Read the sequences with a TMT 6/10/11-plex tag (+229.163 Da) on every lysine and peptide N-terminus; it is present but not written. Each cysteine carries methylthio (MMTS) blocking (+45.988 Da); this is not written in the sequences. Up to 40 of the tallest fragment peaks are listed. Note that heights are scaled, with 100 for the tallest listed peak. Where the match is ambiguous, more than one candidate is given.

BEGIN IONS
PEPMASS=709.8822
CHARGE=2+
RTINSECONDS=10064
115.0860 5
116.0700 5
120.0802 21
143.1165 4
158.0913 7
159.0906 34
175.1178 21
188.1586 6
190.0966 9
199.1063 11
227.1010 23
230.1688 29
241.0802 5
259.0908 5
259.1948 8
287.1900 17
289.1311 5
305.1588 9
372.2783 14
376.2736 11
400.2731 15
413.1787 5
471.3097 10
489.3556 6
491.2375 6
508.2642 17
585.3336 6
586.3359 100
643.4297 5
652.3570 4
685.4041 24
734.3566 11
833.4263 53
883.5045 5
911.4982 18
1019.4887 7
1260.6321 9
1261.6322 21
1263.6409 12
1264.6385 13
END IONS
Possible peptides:
  GIADVPEWFR - firm, 99%
Mods: only the fixed ones | Chemical formula: C64[13C]4H100N15[15N]O17 | Explained intensity: 78%
Peak annotations: imm. F = 120.0802; y1-NH3 = 158.0913; imm. W = 159.0906; y1 = 175.1178; int PE-CO = 199.1063; int PE = 227.1010; intact tag = 230.1688; a1 = 259.1948; b1 = 287.1900; y2-NH3 = 305.1588; a2 = 372.2783; b2 = 400.2731; int PEW = 413.1787; b3 = 471.3097; y3-NH3 = 491.2375; y3 = 508.2642; b4 = 586.3359; b5 = 685.4041; y5 = 734.3566; y6 = 833.4263; a7 = 883.5045; b7 = 911.4982; y8 = 1019.4887

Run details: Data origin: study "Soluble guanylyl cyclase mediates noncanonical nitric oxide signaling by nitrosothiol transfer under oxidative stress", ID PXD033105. Species in the dataset: Mus musculus and Rattus norvegicus. Protease: trypsin. The mass spectrometer used for acquisition was Q Exactive HF.